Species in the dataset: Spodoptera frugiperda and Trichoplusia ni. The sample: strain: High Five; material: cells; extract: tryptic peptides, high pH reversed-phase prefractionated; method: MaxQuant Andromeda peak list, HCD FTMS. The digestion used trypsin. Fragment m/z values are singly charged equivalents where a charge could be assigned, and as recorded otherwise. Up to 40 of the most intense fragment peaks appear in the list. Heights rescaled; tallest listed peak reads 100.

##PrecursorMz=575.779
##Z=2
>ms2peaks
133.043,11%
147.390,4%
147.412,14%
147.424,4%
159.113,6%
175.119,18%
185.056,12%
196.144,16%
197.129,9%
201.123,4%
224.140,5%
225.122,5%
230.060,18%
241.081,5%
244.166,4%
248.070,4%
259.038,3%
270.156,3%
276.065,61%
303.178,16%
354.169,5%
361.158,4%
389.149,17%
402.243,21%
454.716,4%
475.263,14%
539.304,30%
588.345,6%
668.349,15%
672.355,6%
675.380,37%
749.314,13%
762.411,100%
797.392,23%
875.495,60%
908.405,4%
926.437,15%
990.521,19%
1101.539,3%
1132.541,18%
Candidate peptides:
* C(cam)DLSSLNSVR	99%
Mods: carbamidomethylation on C1; Theoretical neutral mass: 1149.5448 Da; Intensity explained: 56%; Bond coverage: 7 of 9; Precursor neutral mass: 1149.543 Da; Residues the ladder does not order: N7-V9
Fragment ions: 133.043 -> a1, 175.119 -> y1, 201.123 -> LS internal, 248.070 -> a2, 276.065 -> b2, 361.158 -> a3, 389.149 -> b3, 475.263 -> y4, 588.345 -> y5, 675.380 -> y6, 762.411 -> y7, 875.495 -> y8, 990.521 -> y9